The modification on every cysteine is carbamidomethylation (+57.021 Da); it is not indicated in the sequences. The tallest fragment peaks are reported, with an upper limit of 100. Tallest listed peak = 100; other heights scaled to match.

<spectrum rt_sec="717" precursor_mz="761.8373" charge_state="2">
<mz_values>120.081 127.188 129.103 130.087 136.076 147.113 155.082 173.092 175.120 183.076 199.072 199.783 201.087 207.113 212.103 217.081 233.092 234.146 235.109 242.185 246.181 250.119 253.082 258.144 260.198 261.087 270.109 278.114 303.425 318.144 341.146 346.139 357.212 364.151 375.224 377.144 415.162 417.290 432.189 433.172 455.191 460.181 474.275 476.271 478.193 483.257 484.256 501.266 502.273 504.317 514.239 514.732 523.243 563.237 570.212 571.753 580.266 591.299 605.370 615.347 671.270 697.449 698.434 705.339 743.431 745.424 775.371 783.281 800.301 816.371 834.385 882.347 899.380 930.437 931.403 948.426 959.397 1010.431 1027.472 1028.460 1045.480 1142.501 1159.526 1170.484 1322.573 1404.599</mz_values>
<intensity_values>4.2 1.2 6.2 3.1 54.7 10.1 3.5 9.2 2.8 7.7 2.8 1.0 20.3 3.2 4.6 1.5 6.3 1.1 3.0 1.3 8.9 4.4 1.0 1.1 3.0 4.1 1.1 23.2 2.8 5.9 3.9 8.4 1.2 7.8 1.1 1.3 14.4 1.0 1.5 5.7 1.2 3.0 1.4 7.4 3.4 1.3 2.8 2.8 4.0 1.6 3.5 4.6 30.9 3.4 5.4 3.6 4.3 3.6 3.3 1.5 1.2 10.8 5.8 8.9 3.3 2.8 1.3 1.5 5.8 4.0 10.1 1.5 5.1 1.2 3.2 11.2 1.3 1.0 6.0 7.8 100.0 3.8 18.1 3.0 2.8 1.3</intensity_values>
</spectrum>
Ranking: {"EAYNPNENDTEVK": 0.99}
Calculated monoisotopic mass: 1521.6583 Da
Backbone bonds with an ion: 11 of 12
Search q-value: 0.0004
Measured neutral mass: 1521.660 Da
Cleavage: one end was not made by the enzyme
Stretches of unproven order: E1-A2
What each peak is: y1-H2O at 129.103, y1-NH3 at 130.087, imm(Y) at 136.076, y1 at 147.113, a2 at 173.092, b2-H2O at 183.076, int DT-H2O at 199.072, b2 at 201.087, int AY-CO at 207.113, int NP at 212.103, int DT at 217.081, int AY at 235.109, y2 at 246.181, int YN-CO at 250.119, int YN at 278.114, int PNE at 341.146, b3-H2O at 346.139, y3-H2O at 357.212, b3 at 364.151, y3 at 375.224, int NPNE at 455.191, b4-H2O at 460.181, y4 at 476.271, b4 at 478.193, y9-H2O^2 at 514.239, y9-NH3^2 at 514.732, y9^2 at 523.243, int PNEND at 570.212, y10-NH3^2 at 571.753, y10^2 at 580.266, y5 at 591.299, y6 at 705.339, y7-H2O at 816.371, y7 at 834.385, y8-NH3 at 931.403, y8 at 948.426, y9-H2O at 1027.472, y9-NH3 at 1028.460, y9 at 1045.480, y10-NH3 at 1142.501, y10 at 1159.526

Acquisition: Cleavage enzyme: trypsin. Fragmentation technique: HCD.